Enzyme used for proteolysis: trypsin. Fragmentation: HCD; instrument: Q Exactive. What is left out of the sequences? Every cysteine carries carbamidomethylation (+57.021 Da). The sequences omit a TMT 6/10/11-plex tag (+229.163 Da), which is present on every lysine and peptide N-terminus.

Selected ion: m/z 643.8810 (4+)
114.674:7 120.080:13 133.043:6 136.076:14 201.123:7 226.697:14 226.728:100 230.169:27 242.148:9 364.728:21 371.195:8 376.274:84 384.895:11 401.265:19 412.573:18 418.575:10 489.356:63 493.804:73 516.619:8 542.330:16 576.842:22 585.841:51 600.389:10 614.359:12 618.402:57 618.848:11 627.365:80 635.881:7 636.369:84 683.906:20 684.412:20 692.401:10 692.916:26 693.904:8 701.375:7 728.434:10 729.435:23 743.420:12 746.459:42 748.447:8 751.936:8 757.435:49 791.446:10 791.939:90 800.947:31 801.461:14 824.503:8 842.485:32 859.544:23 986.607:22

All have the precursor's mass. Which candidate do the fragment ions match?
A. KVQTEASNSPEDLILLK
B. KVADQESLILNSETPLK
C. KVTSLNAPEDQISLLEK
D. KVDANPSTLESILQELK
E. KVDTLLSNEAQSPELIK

Candidate D, KVDANPSTLESILQELK. Matched b and y ions by option: 3 for A, 2 for B, 3 for C, 14 for D and 3 for E.

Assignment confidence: 99%
Annotated peaks:
376.274  y1
489.356  y2
618.402  y3
746.459  y4
859.544  y5
401.265  b3^2+
986.607  b5
493.804  b5^2+
542.330  b6^2+
585.841  b7^2+
636.369  b8^2+
692.916  b9^2+
757.435  b10^2+
800.947  b11^2+
600.389  y3-H2O
729.435  y4-NH3
364.728  y4-H2O^2+
576.842  b7-H2O^2+
627.365  b8-H2O^2+
683.906  b9-H2O^2+
791.939  b11-H2O^2+
201.123  int SI
242.148  int LQ
371.195  int LQE
230.169  tag ion
684.412  b9-H2O^2+ isotope
801.461  b11^2+ isotope